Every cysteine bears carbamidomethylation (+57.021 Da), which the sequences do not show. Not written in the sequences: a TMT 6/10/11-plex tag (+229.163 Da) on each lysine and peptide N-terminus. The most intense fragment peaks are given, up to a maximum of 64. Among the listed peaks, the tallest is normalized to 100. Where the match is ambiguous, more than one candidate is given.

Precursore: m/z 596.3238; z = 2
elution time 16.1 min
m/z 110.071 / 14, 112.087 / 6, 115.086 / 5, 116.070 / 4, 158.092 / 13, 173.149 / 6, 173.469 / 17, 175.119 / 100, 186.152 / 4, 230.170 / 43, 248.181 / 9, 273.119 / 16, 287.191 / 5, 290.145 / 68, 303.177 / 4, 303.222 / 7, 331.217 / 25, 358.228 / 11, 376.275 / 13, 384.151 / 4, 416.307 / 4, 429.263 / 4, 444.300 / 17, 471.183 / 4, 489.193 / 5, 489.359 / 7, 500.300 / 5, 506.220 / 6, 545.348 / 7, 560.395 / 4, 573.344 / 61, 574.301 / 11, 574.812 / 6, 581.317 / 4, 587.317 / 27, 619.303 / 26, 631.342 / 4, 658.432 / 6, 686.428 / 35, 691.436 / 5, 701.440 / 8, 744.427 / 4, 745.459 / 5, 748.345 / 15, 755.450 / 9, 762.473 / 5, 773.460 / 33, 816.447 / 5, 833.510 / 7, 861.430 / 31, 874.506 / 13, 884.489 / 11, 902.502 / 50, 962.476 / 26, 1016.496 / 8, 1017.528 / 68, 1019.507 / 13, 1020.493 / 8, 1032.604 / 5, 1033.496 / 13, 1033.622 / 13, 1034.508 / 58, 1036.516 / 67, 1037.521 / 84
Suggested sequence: TLELSEDR
Reliability: secure, 99%
Close rivals: none found
Share of listed intensity explained: 60%
Cleavages seen: 7 of 7
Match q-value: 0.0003
Precursor neutral mass: 1190.633 Da
Ion assignments:
175.119 y1+
290.145 y2+
506.220 y4+
619.303 y5+
748.345 y6+
861.430 y7+
331.217 b1+
444.300 b2+
573.344 b3+
686.428 b4+
773.460 b5+
902.502 b6+
1017.528 b7+
158.092 y1-NH3+
273.119 y2-NH3+
489.193 y4-NH3+
755.450 b5-H2O+
884.489 b6-H2O+
303.222 a1+
416.307 a2+
545.348 a3+
658.432 a4+
874.506 a6+
587.317 prec-H2O++
112.087 imm(R-NH3)
230.170 cleaved tag

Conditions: Sample origin: Thermochaetoides thermophila. The sample: strain: CGMCC 3.17990; material: mycelium; medium: CCM medium; time: 3 days growth; temperature: 30, 50 and 55 °C mixed in one TMT set; fraction: 1. Protease for the digest: trypsin. Spectra were acquired by HCD fragmentation; the instrument was Q Exactive Plus.